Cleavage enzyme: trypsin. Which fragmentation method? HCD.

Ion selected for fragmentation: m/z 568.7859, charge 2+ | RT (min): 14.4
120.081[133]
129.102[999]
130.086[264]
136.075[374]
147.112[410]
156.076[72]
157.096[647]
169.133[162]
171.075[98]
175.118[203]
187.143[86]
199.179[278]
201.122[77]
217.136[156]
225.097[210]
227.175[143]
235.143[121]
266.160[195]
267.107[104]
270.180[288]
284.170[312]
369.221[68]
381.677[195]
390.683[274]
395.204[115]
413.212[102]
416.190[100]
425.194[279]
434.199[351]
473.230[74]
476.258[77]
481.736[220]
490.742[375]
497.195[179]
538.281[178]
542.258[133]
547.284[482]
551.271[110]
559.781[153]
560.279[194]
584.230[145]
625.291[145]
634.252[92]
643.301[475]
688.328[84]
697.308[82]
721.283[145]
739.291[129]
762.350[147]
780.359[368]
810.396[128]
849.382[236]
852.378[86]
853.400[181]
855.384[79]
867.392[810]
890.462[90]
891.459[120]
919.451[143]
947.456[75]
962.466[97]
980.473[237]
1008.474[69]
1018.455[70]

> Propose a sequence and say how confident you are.
[Carbamyl]-ILSHTEEHK - very high

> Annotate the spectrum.
129.102 -> a1 | 130.086 -> y1-NH3 | 147.112 -> y1 | 157.096 -> b1 | 201.122 -> internal-LS | 225.097 -> internal-SH | 266.160 -> y2-H2O | 267.107 -> internal-EH | 270.180 -> b2 | 284.170 -> y2 | 381.677 -> y6-H2O 2+ | 390.683 -> y6 2+ | 395.204 -> y3-H2O | 413.212 -> y3 | 425.194 -> y7-H2O 2+ | 434.199 -> y7 2+ | 476.258 -> b4-H2O | 481.736 -> y8-H2O 2+ | 490.742 -> y8 2+ | 497.195 -> internal-HTEE | 542.258 -> y4 | 559.781 -> precursor-H2O 2+ | 560.279 -> precursor-H2O 2+ 13C | 625.291 -> y5-H2O | 643.301 -> y5 | 762.350 -> y6-H2O | 780.359 -> y6 | 849.382 -> y7-H2O | 853.400 -> b7 | 867.392 -> y7 | 962.466 -> y8-H2O | 980.473 -> y8

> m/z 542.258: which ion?
Assignment for m/z 542.258: y4, i.e. the last 4 residues (EEHK), charge 1+.

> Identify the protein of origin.
Very-long-chain (3R)-3-hydroxyacyl-CoA dehydratase 2 (HACD2, Q6Y1H2), residues 243 to 251.

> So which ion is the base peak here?
The signal at m/z 129.102 corresponds to a1, namely the first residue (I), charge 1+, minus CO.